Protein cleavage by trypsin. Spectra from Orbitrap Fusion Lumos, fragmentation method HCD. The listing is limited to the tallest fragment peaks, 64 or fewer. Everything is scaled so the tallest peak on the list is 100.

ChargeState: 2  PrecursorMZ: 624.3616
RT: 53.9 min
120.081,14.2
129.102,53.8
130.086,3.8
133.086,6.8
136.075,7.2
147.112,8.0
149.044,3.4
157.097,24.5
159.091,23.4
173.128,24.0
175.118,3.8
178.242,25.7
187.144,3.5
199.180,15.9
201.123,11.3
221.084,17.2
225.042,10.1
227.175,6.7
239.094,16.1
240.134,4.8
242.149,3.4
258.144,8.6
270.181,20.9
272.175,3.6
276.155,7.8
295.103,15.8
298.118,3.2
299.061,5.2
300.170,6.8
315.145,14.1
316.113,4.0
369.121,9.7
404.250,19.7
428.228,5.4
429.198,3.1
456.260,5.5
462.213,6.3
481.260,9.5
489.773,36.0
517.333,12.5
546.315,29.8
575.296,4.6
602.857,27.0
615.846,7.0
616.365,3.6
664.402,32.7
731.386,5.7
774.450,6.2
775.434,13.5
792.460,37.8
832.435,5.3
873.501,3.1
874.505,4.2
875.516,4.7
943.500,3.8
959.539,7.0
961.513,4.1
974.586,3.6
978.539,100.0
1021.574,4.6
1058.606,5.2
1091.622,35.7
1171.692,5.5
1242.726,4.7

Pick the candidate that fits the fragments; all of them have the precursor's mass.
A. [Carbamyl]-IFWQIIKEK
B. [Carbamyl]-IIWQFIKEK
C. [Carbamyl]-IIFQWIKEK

B, that is, [Carbamyl]-IIWQFIKEK.

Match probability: 0.85
Annotation: y_7 978.54, a_1 129.10, y_6 792.46, y_7^2+ 489.77, y_8 1091.62, y_5 664.40, y_8^2+ 546.32, b_1 157.10, Imm-W 159.09, b_2 270.18, y_3 404.25, Imm-F 120.08, internal-WQ 315.15, y_6-NH3 775.43, y_4 517.33, y_7-NH3^2+ 481.26, y_2-H2O 258.14, y_1 147.11, y_2 276.16, precursor-NH3^2+ 615.85, internal-IW 300.17, internal-WQF 462.21, y_6-H2O 774.45, b_5 731.39, b_3 456.26, internal-IWQ 428.23, internal-IWQF 575.30, y_7-NH3 961.51, y_1-NH3 130.09, internal-IW-CO 272.18